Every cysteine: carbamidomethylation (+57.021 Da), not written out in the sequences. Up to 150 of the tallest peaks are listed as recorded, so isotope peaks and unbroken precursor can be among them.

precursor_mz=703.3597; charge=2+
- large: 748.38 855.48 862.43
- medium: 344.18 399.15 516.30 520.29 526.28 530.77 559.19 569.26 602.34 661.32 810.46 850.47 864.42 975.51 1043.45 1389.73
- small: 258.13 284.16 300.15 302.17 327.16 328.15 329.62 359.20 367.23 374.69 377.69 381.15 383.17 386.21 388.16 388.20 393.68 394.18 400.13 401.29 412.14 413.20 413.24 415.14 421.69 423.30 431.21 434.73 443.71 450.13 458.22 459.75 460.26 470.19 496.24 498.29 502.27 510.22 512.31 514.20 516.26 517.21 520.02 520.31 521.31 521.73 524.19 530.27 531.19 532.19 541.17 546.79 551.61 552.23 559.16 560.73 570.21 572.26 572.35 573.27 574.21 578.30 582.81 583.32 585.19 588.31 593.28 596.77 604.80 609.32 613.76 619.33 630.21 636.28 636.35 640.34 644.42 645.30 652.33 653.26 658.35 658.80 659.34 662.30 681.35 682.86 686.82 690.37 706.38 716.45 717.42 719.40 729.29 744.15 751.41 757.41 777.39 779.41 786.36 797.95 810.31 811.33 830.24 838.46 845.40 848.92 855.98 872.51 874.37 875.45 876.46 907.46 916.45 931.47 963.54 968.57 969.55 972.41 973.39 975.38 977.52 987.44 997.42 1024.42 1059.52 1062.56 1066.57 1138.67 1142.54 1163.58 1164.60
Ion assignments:
| m/z | ion |
|---|---|
| 284.16 | internal TSL-H2O |
| 302.17 | internal TSL |
| 344.18 | b3 |
| 374.69 | y6^2+ |
| 413.20 | b4-H2O |
| 431.21 | b4 |
| 502.27 | y4-H2O |
| 520.29 | y4 |
| 526.28 | b5-H2O |
| 658.35 | b6 |
| 748.38 | y6 |
| 845.40 | y7-NH3 |
| 862.43 | y7 |
| 975.51 | y8 |
| 1062.56 | y9 |
| 1163.58 | y10 |
Assignment: LETSLNPMPTFR
Confidence: 90%
Chemical formula: C62H100N16O19S; Monoisotopic mass: 1404.7071 Da; Error: -1.6 ppm; Share of listed intensity explained: 24%; Backbone bonds with an ion: 6 of 11; From protein: Inositol phosphorylceramide synthase catalytic subunit aur1 (aur1, Q10142); Location: 22-33

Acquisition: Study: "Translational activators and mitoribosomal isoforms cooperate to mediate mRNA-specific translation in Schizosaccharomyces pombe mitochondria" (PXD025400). This sample is of Schizosaccharomyces pombe 927 origin. Experimental condition: material: mitochondria; extract: anti-cMyc immunoprecipitate. The digestion used trypsin. Data were collected on timsTOF Pro.